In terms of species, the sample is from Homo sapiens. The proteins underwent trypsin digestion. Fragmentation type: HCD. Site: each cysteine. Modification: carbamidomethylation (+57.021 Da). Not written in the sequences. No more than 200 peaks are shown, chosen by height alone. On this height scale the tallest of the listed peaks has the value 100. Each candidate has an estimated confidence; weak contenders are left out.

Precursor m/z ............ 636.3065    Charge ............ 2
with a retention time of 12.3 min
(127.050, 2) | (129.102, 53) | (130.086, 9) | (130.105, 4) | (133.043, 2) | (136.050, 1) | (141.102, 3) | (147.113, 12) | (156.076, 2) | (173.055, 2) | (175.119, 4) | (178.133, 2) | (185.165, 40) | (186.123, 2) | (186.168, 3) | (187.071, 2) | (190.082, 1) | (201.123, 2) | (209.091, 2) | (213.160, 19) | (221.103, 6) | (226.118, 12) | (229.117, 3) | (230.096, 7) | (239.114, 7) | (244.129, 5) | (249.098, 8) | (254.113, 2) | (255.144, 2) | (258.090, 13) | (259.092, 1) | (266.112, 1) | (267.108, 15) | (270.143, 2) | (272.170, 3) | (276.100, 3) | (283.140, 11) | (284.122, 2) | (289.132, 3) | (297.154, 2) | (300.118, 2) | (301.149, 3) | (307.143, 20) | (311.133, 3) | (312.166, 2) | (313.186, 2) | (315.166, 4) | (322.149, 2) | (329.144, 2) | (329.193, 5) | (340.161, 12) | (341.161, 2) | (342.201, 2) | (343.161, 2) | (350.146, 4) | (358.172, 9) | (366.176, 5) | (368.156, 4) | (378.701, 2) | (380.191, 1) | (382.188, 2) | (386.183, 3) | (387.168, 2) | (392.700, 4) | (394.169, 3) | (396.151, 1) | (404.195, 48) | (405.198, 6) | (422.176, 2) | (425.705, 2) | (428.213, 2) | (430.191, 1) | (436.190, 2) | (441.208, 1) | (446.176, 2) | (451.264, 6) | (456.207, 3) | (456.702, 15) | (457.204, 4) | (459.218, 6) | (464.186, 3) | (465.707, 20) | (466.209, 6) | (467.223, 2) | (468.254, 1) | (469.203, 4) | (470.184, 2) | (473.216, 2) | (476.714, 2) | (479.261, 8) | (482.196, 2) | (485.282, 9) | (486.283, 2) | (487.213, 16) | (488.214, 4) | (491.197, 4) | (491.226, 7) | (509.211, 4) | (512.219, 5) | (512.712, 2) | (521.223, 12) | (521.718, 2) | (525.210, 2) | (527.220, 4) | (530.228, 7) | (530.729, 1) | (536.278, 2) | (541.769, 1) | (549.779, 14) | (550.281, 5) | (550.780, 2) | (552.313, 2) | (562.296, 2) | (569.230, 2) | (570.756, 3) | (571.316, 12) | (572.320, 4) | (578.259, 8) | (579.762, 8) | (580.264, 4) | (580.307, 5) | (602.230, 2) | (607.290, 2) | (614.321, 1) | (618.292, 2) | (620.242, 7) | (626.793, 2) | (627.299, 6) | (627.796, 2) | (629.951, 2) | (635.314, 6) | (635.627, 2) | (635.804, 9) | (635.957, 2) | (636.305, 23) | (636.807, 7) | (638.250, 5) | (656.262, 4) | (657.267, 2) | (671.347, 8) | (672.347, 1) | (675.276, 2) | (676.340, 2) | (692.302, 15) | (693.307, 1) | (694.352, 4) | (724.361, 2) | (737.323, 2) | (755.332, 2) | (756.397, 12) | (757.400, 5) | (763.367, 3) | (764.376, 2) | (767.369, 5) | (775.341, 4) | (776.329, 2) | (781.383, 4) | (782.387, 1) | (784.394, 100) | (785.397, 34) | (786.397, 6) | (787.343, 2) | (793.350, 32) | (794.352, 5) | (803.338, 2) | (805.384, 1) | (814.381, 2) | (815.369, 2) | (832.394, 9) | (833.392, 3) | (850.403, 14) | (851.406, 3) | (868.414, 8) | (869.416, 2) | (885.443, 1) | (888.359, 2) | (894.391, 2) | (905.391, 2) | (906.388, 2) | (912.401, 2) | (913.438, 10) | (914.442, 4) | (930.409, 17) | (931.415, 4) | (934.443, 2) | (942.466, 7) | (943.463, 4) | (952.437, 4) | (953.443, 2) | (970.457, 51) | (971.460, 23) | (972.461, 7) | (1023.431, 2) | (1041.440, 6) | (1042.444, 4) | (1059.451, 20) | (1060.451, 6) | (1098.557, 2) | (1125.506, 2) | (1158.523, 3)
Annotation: 129.102 y(1)-H2O, 404.195 y(3), 185.165 a(2), 793.350 y(7), 636.305 prec++, 465.707 y(8)++, 307.143 y(2), 1059.451 y(9), 213.160 b(2), 930.409 y(8), 267.108 EH internal, 692.302 y(6), 456.702 y(8)-H2O++, 850.403 b(8)-H2O, 258.090 PC internal, 521.223 y(9)-H2O++, 147.113 y(1), 130.086 y(1)-NH3, 249.098 EH-H2O internal, 579.762 y(10)++, 868.414 b(8), 578.259 y(5), 479.261 b(4), 636.807 prec++ M+1, 230.096 PC-CO internal, 239.114 HT internal, 530.228 y(9)++, 491.226 y(4), 627.299 prec-H2O++, 405.198 y(3) M+1, 466.209 y(8)++ M+1, 451.264 a(4), 221.103 HT-H2O internal, 1060.451 y(9) M+1, 1041.440 y(9)-H2O, 580.307 b(5), 794.352 y(7) M+1, 366.176 VEH internal, 775.341 y(7)-H2O, 931.415 y(8) M+1, 368.156 EHT internal, 694.352 b(6), 781.383 b(7), 130.105 y(1)-H2O M+1, 580.264 y(10)++ M+1, 457.204 y(8)-H2O++ M+1, 350.146 EHT-H2O internal, 1042.444 y(9)-H2O M+1, 1158.523 y(10), 763.367 b(7)-H2O, 386.183 y(3)-H2O, 186.168 a(2) M+1, 570.756 y(10)-H2O++, 289.132 y(2)-H2O, 229.117 VE internal, 851.406 b(8)-H2O M+1, 482.196 EHTN internal, 521.718 y(9)-NH3++, 133.043 C(cam) immonium, 764.376 b(7)-H2O M+1, 869.416 b(8) M+1, 676.340 b(6)-H2O, 387.168 y(3)-NH3, 675.276 y(6)-NH3, 562.296 b(5)-H2O, 425.705 b(8)-H2O++, 473.216 y(4)-H2O, 467.223 VEHT internal, 342.201 b(3), 382.188 b(7)-H2O++, 912.401 y(8)-H2O, 1125.506 b(10), 552.313 a(5), 627.796 prec-H2O++ M+1, 201.123 VE-CO internal, 776.329 y(7)-NH3, 782.387 b(7) M+1, 259.092 PC internal M+1, 530.729 y(9)++ M+1, 693.307 y(6) M+1
First choice: IVEHTNSSPCK, probability 0.99
PTMs: only the fixed ones
Molecular formula: C52H86N16O19S
Precursor error: +0.7 ppm
Share of listed intensity explained: 50%
Bonds covered: 10 of 10
Protein: Atrial natriuretic peptide receptor 3 (NPR3, P17342)
Position in protein: 464-474
Neutral mass: 1270.598 Da